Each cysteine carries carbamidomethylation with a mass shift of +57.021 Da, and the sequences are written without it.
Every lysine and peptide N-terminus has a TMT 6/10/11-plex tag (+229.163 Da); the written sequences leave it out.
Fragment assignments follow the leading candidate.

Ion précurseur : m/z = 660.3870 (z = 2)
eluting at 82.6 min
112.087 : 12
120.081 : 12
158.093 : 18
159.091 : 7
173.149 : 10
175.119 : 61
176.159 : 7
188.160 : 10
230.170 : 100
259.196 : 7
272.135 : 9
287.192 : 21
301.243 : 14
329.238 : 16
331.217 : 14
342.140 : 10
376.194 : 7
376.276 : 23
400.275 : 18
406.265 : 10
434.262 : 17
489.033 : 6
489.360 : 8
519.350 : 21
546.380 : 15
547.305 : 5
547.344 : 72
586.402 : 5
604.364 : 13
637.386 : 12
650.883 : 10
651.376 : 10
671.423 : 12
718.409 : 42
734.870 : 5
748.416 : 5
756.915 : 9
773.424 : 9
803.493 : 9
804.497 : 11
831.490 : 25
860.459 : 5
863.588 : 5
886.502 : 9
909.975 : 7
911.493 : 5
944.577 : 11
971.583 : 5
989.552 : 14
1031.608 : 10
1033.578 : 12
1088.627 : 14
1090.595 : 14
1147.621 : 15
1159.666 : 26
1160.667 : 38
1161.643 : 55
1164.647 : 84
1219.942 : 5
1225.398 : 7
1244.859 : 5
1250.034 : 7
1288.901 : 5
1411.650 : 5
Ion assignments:
175.119 → y1
376.194 → y3
773.424 → y7
886.502 → y8
1033.578 → y9
287.192 → b1
434.262 → b2
547.344 → b3
604.364 → b4
718.409 → b5
831.490 → b6
944.577 → b7
1031.608 → b8
158.093 → y1-NH3
272.135 → y2-NH3
259.196 → a1
406.265 → a2
519.350 → a3
803.493 → a6
651.376 → precursor-H2O^2
112.087 → imm. R-NH3
120.081 → imm. F
230.170 → cleaved tag
Putative peptide: GFLGNLLSNR (prob. 99%)
Precursor error: +2.6 ppm
Explained intensity: 48%
Backbone bonds with an ion: 9 of 9
Measured neutral mass: 1318.759 Da

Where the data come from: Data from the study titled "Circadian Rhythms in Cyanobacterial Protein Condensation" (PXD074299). The sample was prepared from Synechococcus elongatus PCC 7942 = FACHB-805. Proteins were subjected to digestion with trypsin. The spectra come from Orbitrap Fusion Lumos, and fragmentation was by HCD.